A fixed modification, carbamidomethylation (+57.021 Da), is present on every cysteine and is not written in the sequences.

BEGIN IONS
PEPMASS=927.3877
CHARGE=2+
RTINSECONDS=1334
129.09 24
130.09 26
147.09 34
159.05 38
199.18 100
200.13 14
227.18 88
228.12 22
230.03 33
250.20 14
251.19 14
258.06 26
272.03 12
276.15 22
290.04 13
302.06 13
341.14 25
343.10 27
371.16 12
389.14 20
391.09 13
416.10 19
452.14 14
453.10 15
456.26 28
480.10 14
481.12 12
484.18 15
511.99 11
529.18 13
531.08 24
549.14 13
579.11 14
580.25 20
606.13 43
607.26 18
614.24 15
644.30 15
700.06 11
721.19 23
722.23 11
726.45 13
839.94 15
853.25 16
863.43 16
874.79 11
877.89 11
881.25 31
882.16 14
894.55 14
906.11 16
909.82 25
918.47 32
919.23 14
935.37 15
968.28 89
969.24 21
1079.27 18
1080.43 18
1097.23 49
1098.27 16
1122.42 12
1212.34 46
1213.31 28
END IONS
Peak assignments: 147.09 -> y1 +K | 276.15 -> y2 +E | 389.14 -> y3 +L | 549.14 -> y4 +C | 606.13 -> y5 +G | 721.19 -> y6 +D | 881.25 -> y7 +C | 968.28 -> y8 +S | 1097.23 -> y9 +E | 1212.34 -> y10 +D | 227.18 -> b2 +IL | 341.14 -> b3 +N | 456.26 -> b4 +D | 129.09 -> y1-18 | 130.09 -> y1-17 | 258.06 -> y2-18 | 371.16 -> y3-18 | 531.08 -> y4-18 | 199.18 -> a2 | 614.24 -> a5 | 918.47 -> precursor-18^2 | 159.05 -> immonium W | 607.26 -> y5 M+1 | 722.23 -> y6 M+1 | 882.16 -> y7 M+1 | 969.24 -> y8 M+1 | 1098.27 -> y9 M+1 | 1213.31 -> y10 M+1
Best hit: ILNDWDESCDGCLEK, probability 0.99
Mods: only the fixed ones
Mass error: +0.0 ppm
Intensity explained: 62%
Cleavages seen: 13 of 14
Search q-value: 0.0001
From protein: Mesencephalic astrocyte-derived neurotrophic factor homolog (Manf, Q9XZ63)
Position in protein: 140-154
Species: Drosophila melanogaster
Residues whose order the peaks leave open: none

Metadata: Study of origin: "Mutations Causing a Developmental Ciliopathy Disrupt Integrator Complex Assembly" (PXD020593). Species listed for the study: Drosophila melanogaster and Homo sapiens. The proteins underwent trypsin digestion. Data acquired on Orbitrap Fusion. Fragment masses are of low resolution, good to about 0.5 m/z.